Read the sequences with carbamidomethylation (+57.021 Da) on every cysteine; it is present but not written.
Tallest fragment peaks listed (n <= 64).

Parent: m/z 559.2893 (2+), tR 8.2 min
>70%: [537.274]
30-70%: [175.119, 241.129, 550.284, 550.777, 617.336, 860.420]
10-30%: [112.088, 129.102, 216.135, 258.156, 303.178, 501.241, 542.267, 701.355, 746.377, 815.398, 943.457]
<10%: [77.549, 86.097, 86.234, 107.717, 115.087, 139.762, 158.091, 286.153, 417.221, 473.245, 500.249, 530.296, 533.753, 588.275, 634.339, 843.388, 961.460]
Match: TRNESLNQR (secure)
Modified residues: none | Monoisotopic mass: 1116.5636 Da | Precursor mass error: +0.4 ppm | Explained intensity: 71% | From protein: Lamin Dm0 (100122279, A0A7M7GAW3) | Species: Nasonia vitripennis | Observed mass: 1116.564 Da
Assignments:
  86.10 imm. L/I
  112.09 imm. R-NH3
  158.09 y1-NH3+
  175.12 y1+
  241.13 b2-NH3+
  258.16 b2+
  286.15 y2-NH3+
  303.18 y2+
  417.22 y3+
  473.25 a4+
  500.25 y8-NH3++
  501.24 b4+
  530.30 y4+
  550.28 parent-H2O++
  550.78 parent-NH3++
  588.28 b5+
  617.34 y5+
  701.36 b6+
  746.38 y6+
  815.40 b7+
  843.39 y7-NH3+
  860.42 y7+
  943.46 b8+

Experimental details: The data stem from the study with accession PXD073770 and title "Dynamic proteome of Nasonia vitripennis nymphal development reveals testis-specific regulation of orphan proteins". Organism of origin: Nasonia vitripennis. Proteolytic enzyme: trypsin. What were the spectra measured on? Q Exactive HF.